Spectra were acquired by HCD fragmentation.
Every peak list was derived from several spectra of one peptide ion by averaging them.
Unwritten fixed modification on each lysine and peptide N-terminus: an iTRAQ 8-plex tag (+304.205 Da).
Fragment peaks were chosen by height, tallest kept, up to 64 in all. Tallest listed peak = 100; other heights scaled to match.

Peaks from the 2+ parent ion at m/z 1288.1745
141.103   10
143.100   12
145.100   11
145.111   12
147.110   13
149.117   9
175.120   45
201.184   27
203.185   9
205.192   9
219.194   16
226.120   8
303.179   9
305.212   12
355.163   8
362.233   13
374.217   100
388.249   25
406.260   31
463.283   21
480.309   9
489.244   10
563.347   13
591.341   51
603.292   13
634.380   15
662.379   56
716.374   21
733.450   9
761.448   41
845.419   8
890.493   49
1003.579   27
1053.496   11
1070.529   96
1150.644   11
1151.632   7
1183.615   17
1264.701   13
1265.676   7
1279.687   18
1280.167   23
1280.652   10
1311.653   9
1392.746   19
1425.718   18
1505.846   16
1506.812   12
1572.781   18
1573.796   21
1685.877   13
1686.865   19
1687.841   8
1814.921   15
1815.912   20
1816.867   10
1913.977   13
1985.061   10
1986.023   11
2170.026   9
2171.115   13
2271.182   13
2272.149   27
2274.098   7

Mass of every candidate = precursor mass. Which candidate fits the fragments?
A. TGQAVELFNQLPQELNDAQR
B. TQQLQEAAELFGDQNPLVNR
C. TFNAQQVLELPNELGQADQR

A.

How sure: 0.99
Peak assignments: 175.12 y1, 303.18 y2, 374.22 y3, 489.24 y4, 603.29 y5, 716.37 y6, 845.42 y7, 1070.53 y9, 1183.62 y10, 1311.65 y11, 1425.72 y12, 1572.78 y13, 1685.88 y14, 1814.92 y15, 1913.98 y16, 406.26 b1, 463.28 b2, 591.34 b3, 662.38 b4, 761.45 b5, 890.49 b6, 1003.58 b7, 1150.64 b8, 1264.70 b9, 1392.75 b10, 1505.85 b11, 1053.50 y9-17, 563.35 a3, 634.38 a4, 733.45 a5, 1279.69 precursor-17^2, 226.12 PQ internal, 355.16 PQE internal, 305.21 intact tag, 1151.63 b8 isotope, 1573.80 y13 isotope, 1686.87 y14 isotope, 1687.84 y14 2nd isotope, 1815.91 y15 isotope